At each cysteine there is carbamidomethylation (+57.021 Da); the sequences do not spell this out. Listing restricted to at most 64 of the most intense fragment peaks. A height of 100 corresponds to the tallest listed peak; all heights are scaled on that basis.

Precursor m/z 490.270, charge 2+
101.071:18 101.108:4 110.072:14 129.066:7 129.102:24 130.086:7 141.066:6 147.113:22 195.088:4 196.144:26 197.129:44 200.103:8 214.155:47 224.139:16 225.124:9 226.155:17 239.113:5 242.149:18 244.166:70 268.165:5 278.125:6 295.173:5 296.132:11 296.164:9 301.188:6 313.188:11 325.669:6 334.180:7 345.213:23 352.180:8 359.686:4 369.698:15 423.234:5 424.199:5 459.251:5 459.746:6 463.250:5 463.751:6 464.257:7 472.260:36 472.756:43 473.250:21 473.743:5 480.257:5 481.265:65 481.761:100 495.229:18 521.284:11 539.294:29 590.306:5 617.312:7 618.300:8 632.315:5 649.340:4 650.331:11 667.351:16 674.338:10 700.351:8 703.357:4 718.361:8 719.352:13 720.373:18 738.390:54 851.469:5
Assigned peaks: 147.113 y1 +K, 244.166 y2 +P, 345.213 y3 +T, 539.294 y5 +GH, 667.351 y6 +Q, 334.180 y6²⁺, 738.390 y7 +A, 369.698 y7²⁺, 851.469 y8 +L, 242.149 b2 +QL, 313.188 b3 +A, 129.102 y1-H2O, 130.086 y1-NH3, 226.155 y2-H2O, 464.257 y4-H2O, 521.284 y5-H2O, 649.340 y6-H2O, 650.331 y6-NH3, 325.669 y6-NH3²⁺, 720.373 y7-H2O, 224.139 b2-H2O, 225.124 b2-NH3, 295.173 b3-H2O, 296.164 b3-NH3, 423.234 b4-H2O, 480.257 b5-H2O, 617.312 b6-H2O, 618.300 b6-NH3, 718.361 b7-H2O, 719.352 b7-NH3, 359.686 b7-H2O²⁺, 101.071 a1, 214.155 a2, 481.265 parent-H2O²⁺, 481.761 parent-NH3²⁺, 195.088 int(GH), 200.103 int(AQ), 239.113 int(HT), 101.108 immonium K, 110.072 immonium H
ID: QLAQGHTPK
ID confidence: very strong
Runners-up: none found
Modifications: none
Chemical formula: C42H70N14O13
Explained intensity: 71%
Bond coverage: 7 of 8
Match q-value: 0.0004
Source protein: DNA-directed RNA polymerase subunit omega (rpoZ, Q2SY71)
Location: 29-37
Observed mass: 978.525 Da
Order not shown by the fragments: G5-H6

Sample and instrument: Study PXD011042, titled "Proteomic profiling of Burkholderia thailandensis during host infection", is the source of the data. The study's record names Homo sapiens and Burkholderia thailandensis. Conditions of this sample: extract: total lysate (input); fraction: gel band 10. Protease used: trypsin. The spectra were recorded on Q Exactive.